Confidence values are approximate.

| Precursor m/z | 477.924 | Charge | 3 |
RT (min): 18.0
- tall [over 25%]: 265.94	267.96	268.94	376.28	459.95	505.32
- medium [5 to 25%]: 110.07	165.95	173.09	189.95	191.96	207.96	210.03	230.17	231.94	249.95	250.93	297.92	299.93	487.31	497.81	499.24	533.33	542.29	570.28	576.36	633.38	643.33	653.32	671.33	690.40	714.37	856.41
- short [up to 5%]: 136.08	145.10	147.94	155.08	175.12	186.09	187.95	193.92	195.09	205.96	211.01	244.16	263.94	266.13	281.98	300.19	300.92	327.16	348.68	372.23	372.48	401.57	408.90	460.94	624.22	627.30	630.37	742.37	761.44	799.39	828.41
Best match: RMGPGATAGGAEK[+229.1629]
Assignment confidence: 0.99
Formula: C56[13C]4H103N18[15N]O19S
Calculated mass: 1430.7503 Da
Share of listed intensity explained: 28%
Backbone bonds with an ion: 8 of 12
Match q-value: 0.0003
Protein's organism: Mus musculus
Stretches of unproven order: R1-G5
Labelled peaks:
| m/z | ion |
|---|---|
| 186.09 | AGG internal |
| 230.17 | intact tag |
| 244.16 | y2-H2O++ |
| 327.16 | b3-H2O |
| 376.28 | y1 |
| 487.31 | y2-H2O |
| 499.24 | b5 |
| 505.32 | y2 |
| 542.29 | a6 |
| 570.28 | b6 |
| 576.36 | y3 |
| 633.38 | y4 |
| 643.33 | a7 |
| 653.32 | b7-H2O |
| 671.33 | b7 |
| 690.40 | y5 |
| 714.37 | a8 |
| 742.37 | b8 |
| 761.44 | y6 |
| 799.39 | b9 |
| 828.41 | a10 |
| 856.41 | b10 |

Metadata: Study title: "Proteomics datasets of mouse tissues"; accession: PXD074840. Organism(s): Mus musculus. Recorded for this sample: strain: C57BL/6N; sex: male and female mixed in TMT set. Proteins were subjected to digestion with trypsin. Fragmentation by HCD; spectra measured on Orbitrap Exploris 240.